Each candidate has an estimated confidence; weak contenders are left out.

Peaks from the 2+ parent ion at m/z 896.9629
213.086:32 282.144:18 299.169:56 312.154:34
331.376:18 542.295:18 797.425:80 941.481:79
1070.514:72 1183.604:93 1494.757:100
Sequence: QGLPDVLEGSPAGPGGSVR - fairly confident
Modified residues: none | Molecular formula: C76H125N23O27 | Calculated mass: 1791.9115 Da | Error: -0.2 ppm | Share of listed intensity explained: 94% | Bonds covered: 5 of 18 | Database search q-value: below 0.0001 | Precursor neutral mass: 1791.911 Da
Fragment ions:
mz,ion
1494.757,y_16
1183.604,y_13
797.425,y_9
941.481,y_11
1070.514,y_12
299.169,b_3
312.154,internal-PDV
213.086,internal-PD
282.144,b_3-17

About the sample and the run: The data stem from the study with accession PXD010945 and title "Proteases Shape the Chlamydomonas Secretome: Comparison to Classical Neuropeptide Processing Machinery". This one is from Chlamydomonas reinhardtii. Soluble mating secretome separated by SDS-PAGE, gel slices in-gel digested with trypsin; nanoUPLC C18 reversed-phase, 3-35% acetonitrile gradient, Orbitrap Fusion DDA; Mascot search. Recorded for this sample: material: soluble secretome of mating gametes; extract: SDS-PAGE gel slice, tryptic digest. The proteins underwent trypsin digestion. Data acquired on Orbitrap Fusion.